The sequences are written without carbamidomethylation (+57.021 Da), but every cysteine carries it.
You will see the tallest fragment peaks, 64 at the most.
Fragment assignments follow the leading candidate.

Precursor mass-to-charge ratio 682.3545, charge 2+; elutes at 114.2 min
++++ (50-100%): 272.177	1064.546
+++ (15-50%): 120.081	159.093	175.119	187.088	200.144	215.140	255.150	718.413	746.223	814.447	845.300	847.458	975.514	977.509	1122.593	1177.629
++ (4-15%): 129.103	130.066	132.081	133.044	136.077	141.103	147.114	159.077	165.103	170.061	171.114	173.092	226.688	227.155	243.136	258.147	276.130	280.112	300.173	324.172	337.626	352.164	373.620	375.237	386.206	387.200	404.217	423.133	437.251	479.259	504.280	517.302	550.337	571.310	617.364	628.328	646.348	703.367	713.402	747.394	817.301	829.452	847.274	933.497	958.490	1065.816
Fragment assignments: {"136.077": "immonium Y", "159.093": "immonium W", "175.119": "y1", "272.177": "a2", "300.173": "b2", "387.200": "b3", "437.251": "y3", "550.337": "y4", "713.402": "y5", "814.447": "y6", "977.509": "y7", "1064.546": "y8", "1177.629": "y9"}
Peptide candidates:
1. WISYTYLYVR (99%)
Chemical formula: C68H94N14O16
Calculated monoisotopic mass: 1362.6972 Da
Mass error: -2.0 ppm
Explained intensity: 36%
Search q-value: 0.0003
Source protein: Activating signal cointegrator 1 complex subunit 3 (ASCC3, Q8N3C0)
Residues: 916-925
Organism: Homo sapiens
Measured neutral mass: 1362.694 Da

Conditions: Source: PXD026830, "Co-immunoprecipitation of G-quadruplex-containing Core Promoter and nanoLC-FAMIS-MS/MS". The origin of the sample is Homo sapiens. Biotinylated G4-containing core promoter DNA on streptavidin beads incubated with HEK293T nuclear extract ± TMPyP4; on-bead two-step trypsin digestion in urea, C18 StageTip desalting; EASY-nLC Hypersil GOLD C18, 3 h gradient, Orbitrap Exploris 480 with FAIMS Pro. Sample details: strain: HEK293T; material: nuclear extract; extract: pull-down with biotinylated G4-containing core promoter DNA; treatment: TMPyP4; dose: 20 µM. Proteolysis was carried out with trypsin. Measured on Orbitrap Exploris 480 (HCD).